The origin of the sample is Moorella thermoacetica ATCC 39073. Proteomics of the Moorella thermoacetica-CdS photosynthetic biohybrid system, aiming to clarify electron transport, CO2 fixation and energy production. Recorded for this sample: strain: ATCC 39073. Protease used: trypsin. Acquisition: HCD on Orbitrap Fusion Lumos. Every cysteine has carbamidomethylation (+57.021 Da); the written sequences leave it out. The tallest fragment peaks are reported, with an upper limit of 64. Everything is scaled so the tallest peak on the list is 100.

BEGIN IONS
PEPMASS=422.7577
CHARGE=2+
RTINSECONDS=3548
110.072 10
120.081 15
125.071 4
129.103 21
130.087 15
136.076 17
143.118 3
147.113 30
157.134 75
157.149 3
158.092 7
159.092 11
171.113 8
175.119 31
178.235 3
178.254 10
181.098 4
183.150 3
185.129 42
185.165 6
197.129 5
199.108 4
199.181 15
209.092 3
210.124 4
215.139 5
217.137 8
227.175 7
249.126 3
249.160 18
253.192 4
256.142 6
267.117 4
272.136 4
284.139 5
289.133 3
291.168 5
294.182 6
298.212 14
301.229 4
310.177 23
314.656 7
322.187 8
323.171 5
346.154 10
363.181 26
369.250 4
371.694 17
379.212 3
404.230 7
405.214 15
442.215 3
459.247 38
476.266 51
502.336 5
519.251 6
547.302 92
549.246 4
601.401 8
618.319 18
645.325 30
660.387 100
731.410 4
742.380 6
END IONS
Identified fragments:
mz,ion
660.387,y6
547.302,y5
157.134,a2
476.266,y4
185.129,b2
175.119,y1
363.181,y3
199.181,internal LL-28
298.212,b3
346.154,y3-17
322.187,y6-17^2+
171.113,internal LG
227.175,internal LL
158.092,y1-17
369.250,b4
143.118,internal LG-28
289.133,y2-17
Peptide: ALLALGMR
Reliability: 99%
Modified residues: none
Calculated monoisotopic mass: 843.5000 Da
Matched intensity: 53%
Bond coverage: 5 of 7
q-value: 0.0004